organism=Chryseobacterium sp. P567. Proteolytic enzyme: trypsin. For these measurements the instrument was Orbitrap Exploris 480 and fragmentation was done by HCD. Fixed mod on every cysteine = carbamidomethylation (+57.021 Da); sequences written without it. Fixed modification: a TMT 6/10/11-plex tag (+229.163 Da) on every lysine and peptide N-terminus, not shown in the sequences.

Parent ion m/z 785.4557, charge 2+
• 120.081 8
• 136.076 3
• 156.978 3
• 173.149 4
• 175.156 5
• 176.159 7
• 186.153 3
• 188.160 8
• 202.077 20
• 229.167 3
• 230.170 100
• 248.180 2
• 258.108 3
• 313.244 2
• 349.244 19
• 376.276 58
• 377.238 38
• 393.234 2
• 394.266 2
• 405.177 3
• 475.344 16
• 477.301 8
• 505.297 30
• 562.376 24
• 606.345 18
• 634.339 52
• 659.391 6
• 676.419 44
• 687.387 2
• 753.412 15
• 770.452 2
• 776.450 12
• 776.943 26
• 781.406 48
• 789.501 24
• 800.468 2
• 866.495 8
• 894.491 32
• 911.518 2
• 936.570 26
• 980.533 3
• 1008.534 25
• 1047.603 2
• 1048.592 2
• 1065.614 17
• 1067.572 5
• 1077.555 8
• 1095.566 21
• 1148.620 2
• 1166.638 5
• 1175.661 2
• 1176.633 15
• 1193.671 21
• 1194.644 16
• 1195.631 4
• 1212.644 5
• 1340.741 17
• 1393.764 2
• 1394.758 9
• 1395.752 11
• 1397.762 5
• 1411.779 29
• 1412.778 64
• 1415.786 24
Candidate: FQEFINSVK
How sure: 99%
Not ruled out: nothing close
Mods: only the fixed ones
Formula: C68[13C]8H118N14[15N]2O19
Mass error: +0.0 ppm
Intensity explained: 76%
Cleavages seen: 8 of 8
Neutral mass: 1568.897 Da
Residues whose order the peaks leave open: none
Peak labels: 120.081 immonium F, 230.170 intact tag, 258.108 internal QE, 349.244 a1, 376.276 y1, 377.238 b1, 405.177 internal QEF, 475.344 y2, 477.301 a2, 505.297 b2, 562.376 y3, 606.345 a3, 634.339 b3, 659.391 y4-NH3, 676.419 y4, 753.412 a4, 776.450 prec-H2O^2, 776.943 prec-NH3^2, 781.406 b4, 789.501 y5, 866.495 a5, 894.491 b5, 936.570 y6, 980.533 a6, 1008.534 b6, 1047.603 y7-H2O, 1048.592 y7-NH3, 1065.614 y7, 1067.572 a7, 1077.555 b7-H2O, 1095.566 b7, 1166.638 a8, 1175.661 y8-H2O, 1176.633 b8-H2O, 1193.671 y8, 1194.644 b8